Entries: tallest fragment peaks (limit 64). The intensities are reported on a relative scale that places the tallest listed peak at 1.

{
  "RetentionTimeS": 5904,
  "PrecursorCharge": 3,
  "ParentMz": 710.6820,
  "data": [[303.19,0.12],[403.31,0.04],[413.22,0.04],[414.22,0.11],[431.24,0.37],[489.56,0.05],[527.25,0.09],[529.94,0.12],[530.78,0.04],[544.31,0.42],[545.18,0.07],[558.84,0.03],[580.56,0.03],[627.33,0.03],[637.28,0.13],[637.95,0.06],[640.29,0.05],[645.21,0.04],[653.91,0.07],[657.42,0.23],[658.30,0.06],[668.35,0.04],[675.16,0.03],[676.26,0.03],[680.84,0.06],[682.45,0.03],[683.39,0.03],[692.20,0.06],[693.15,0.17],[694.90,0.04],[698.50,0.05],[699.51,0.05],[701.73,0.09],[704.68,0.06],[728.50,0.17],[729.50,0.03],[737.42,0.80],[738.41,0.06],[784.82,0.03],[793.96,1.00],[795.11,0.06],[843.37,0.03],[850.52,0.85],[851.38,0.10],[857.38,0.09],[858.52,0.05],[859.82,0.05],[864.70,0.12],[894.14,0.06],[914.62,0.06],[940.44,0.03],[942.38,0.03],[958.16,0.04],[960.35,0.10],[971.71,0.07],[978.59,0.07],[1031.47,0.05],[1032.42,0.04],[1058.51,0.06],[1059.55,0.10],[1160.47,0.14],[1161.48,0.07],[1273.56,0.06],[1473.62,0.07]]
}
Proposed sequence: SGAQADDSEVAEIEALIQQR - 99%
Modified residues: none
Intensity explained: 77%
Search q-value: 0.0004
Protein: Cysteine--tRNA ligase (cysS, Q8XCT9)
Taxon: Escherichia coli
Precursor neutral mass: 2129.024 Da
Cleavage: one end was not made by the enzyme
Residues the ladder does not order: S1-A3, A5-D7, S8-V10
Peak annotations:
- y2+, 303.19
- y3-H2O+, 413.22
- y3-NH3+, 414.22
- y3+, 431.24
- y4-NH3+, 527.25
- y4+, 544.31
- y4+ M+1, 545.18
- b13++, 637.28
- b7+, 645.21
- y5+, 657.42
- y5+ M+1, 658.30
- b14-H2O++ or b14-NH3++, 693.15
- b14++, 701.73
- y6+, 728.50
- y6+ M+1, 729.50
- b15++, 737.42
- b16-H2O++, 784.82
- b16++, 793.96
- b9-H2O+, 843.37
- b17++, 850.52
- y7+, 857.38
- y16++, 894.14
- b18++, 914.62
- b10-H2O+, 942.38
- y17++, 958.16
- b10+, 960.35
- b19++, 978.59
- b11+, 1031.47
- b11+ M+1, 1032.42
- b12+, 1160.47
- b12+ M+1, 1161.48
- b13+, 1273.56
- b15+, 1473.62

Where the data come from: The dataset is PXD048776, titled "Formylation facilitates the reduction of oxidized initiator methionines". This one is from Escherichia coli. Experimental condition: method: C18 nanoLC, Orbitrap Fusion Lumos, positive mode, DDA CID. Proteins were cut into peptides with trypsin. MS2 fragmentation method: CID. Fragment masses are of low resolution, good to about 0.5 m/z.